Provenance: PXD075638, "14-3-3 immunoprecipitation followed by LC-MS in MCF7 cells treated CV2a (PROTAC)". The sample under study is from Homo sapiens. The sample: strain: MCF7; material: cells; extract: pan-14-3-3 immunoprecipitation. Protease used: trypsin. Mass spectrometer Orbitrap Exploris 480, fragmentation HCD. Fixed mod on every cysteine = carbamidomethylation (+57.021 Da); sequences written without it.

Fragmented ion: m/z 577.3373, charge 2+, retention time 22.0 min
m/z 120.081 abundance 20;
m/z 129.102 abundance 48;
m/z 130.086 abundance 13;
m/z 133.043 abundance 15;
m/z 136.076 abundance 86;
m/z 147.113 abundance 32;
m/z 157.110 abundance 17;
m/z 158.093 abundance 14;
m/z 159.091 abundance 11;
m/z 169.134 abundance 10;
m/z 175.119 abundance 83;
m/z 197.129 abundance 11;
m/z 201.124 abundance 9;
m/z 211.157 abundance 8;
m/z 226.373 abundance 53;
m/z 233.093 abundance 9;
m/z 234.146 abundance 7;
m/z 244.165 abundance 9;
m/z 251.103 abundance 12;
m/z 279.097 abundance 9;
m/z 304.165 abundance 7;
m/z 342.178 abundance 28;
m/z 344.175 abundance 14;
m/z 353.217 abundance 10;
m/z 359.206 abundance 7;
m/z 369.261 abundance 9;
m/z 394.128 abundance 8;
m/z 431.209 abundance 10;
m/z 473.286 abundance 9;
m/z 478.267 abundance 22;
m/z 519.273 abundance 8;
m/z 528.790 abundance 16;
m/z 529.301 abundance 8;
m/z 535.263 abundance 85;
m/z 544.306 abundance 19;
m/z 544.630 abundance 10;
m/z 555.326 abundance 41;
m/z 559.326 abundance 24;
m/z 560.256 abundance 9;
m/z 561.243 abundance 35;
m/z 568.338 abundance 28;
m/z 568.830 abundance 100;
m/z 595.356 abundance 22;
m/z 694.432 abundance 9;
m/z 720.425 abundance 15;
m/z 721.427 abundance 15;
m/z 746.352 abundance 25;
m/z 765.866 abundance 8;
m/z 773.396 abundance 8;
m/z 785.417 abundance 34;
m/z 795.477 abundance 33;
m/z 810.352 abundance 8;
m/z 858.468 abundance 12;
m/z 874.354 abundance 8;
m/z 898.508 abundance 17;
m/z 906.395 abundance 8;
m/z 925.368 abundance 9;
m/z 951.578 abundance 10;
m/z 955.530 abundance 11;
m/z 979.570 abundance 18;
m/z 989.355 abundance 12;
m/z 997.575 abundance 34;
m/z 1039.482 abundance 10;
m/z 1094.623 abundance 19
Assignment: RVLPEVTPSR (prob. 99%)
Molecular formula: C50H88N16O15
Matched intensity: 36%
Bond coverage: 7 of 9
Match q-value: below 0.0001
Protein match: E3 ubiquitin-protein ligase MYCBP2 (MYCBP2, O75592)
Protein's organism: Homo sapiens
Observed mass: 1152.660 Da
Interpreted peaks: y1-H2O (157.110), y1-NH3 (158.093), y1 (175.119), y3-NH3 (342.178), y3 (359.206), b3 (369.261), y5 (559.326), precursor-H2O²⁺ (568.338), precursor-NH3²⁺ (568.830), b5 (595.356), b6 (694.432), y7 (785.417), b7 (795.477), y8 (898.508), b9 (979.570), y9 (997.575)